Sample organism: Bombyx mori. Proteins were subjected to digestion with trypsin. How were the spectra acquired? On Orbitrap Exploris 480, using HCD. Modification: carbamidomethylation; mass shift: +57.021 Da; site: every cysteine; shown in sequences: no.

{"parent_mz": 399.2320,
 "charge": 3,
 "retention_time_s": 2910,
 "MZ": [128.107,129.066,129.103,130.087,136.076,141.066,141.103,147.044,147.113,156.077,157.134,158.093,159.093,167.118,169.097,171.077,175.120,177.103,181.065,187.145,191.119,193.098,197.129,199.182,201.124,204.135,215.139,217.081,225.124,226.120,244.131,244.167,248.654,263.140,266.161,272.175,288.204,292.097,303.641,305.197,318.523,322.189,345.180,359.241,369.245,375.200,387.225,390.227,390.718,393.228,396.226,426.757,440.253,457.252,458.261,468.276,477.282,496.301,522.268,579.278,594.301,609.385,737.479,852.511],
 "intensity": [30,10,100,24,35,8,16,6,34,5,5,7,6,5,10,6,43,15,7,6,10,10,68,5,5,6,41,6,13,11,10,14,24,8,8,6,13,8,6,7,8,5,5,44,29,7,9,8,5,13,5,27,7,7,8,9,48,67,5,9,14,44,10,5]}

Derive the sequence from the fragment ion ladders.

The precursor has m/z 399.2320 and charge 3+, which gives a neutral mass of 1194.674 Da.

y fragments, read from the C-terminus, starting with one water and one proton (19.018):
y1 175.120: +156.102 = R
y2 288.204: +113.084 = L/I
y3 359.241: +71.037 = A
y4 496.301: +137.060 = H
y5 609.385: +113.084 = L/I
y6 737.479: +128.094 = K
y7 852.511: +115.032 = D
Subtract the last y ion from the whole peptide (MH+): 343.17 = a gap (residues unknown)

What the steps support is [343.17 Da]DKLHALR; they leave the rest open. L = Leu or Ile.

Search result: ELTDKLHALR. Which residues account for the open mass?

The gap of 343.17 is ELT, calculated 343.174.
Its calculated mass is 1194.672 Da, and the precursor gives 1194.674.

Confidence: 99%
Identified fragments:
| m/z | ion |
|---|---|
| 175.120 | y1 |
| 288.204 | y2 |
| 359.241 | y3 |
| 496.301 | y4 |
| 248.654 | y4^2 |
| 609.385 | y5 |
| 305.197 | y5^2 |
| 737.479 | y6 |
| 369.245 | y6^2 |
| 852.511 | y7 |
| 426.757 | y7^2 |
| 477.282 | y8^2 |
| 318.523 | y8^3 |
| 158.093 | y1-NH3 |
| 468.276 | y8-H2O^2 |
| 225.124 | b2-H2O |
| 215.139 | a2 |
| 393.228 | prec-H2O^3 |
| 217.081 | int(TD) |
| 244.131 | int(DK) |
| 322.189 | int(LHA) |
| 345.180 | int(TDK) |
| 458.261 | int(LTDK) |